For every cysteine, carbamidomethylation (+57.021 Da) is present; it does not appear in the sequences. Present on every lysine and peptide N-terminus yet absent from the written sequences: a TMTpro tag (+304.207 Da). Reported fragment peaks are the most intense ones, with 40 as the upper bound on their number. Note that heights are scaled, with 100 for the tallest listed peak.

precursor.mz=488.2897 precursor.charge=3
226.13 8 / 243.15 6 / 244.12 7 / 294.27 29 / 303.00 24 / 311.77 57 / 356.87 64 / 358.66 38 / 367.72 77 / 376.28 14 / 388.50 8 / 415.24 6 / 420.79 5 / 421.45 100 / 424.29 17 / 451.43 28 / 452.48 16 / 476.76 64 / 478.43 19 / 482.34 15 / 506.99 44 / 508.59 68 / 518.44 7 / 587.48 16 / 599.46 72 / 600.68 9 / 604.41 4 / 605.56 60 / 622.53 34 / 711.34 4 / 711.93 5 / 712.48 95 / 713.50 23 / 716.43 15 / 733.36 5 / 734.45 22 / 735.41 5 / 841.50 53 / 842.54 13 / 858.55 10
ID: FFLENGK (99%)
Molecular formula: C57[13C]14H109N11[15N]4O17; Precursor error: -0.3 ppm; Bond coverage: 5 of 6; Observed mass: 1461.847 Da; Order not fixed by the main ion series: F1-F2
Fragment ions:
226.13 8 ? / 243.15 6 ? / 244.12 7 ? / 294.27 29 ? / 303.00 24 ? / 311.77 57 y3++ / 356.87 64 ? / 358.66 38 ? / 367.72 77 ? / 376.28 14 y4++ / 388.50 8 ? / 415.24 6 ? / 420.79 5 ? / 421.45 100 b4++ / 424.29 17 ? / 451.43 28 y1 / 452.48 16 ? / 476.76 64 ? / 478.43 19 b5++ / 482.34 15 prec-H2O+++ / 506.99 44 ? / 508.59 68 y2 / 518.44 7 ? / 587.48 16 ? / 599.46 72 b2 / 600.68 9 ? / 604.41 4 y3-H2O / 605.56 60 ? / 622.53 34 y3 / 711.34 4 ? / 711.93 5 ? / 712.48 95 b3 / 713.50 23 b3 isotope / 716.43 15 ? / 733.36 5 ? / 734.45 22 y4-NH3 / 735.41 5 y4-NH3 isotope / 841.50 53 b4 / 842.54 13 b4 isotope / 858.55 10 ?

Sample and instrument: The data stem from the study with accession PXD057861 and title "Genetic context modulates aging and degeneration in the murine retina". Organism(s): Mus musculus. Half retinas extracted in methanol:acetonitrile:water, protein pellets resolubilized, reduced, alkylated, trypsin digested, C18 cleaned, TMTpro 16-plex labelled with pooled carrier; nanoLC 180 min on Orbitrap Eclipse with FAIMS, SPS MS3 real-time search, positive mode. Sample conditions: material: retina; mixed conditions: nine mouse strains at 4, 12 and 18 months, both sexes, plus pooled carrier channel. Protein digestion was performed with trypsin. Tandem mass spectra were obtained on Orbitrap Eclipse by means of CID fragmentation. Fragment tolerance: 0.5 m/z.